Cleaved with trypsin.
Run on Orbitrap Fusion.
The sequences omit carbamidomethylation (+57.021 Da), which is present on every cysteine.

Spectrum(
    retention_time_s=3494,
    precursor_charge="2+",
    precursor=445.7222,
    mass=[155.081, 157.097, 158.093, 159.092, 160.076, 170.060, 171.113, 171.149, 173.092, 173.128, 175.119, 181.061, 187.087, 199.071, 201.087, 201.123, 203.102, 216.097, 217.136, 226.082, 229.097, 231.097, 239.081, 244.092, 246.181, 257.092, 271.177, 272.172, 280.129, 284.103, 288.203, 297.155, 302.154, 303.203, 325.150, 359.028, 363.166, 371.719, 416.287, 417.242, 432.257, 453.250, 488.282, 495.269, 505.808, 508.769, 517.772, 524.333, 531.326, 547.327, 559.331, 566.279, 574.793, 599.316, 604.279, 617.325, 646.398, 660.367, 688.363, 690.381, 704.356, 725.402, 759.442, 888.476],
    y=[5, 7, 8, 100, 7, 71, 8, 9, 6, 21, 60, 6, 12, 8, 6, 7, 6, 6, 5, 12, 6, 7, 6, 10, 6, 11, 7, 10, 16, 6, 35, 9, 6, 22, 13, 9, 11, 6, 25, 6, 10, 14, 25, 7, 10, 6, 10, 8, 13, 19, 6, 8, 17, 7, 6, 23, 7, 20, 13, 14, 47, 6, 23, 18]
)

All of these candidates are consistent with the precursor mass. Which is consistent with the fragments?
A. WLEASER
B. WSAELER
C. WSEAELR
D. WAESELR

Pick C, WSEAELR. Matched fragment ions of the b and y series: 2 for A, 4 for B, 6 for C and 4 for D.

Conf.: 99%
Ions assigned: y1+ at 175.12, y2+ at 288.20, y3+ at 417.24, y4+ at 488.28, y5+ at 617.33, y6+ at 704.36, y1-NH3+ at 158.09, y2-NH3+ at 271.18, y5-H2O+ at 599.32, Imm-W at 159.09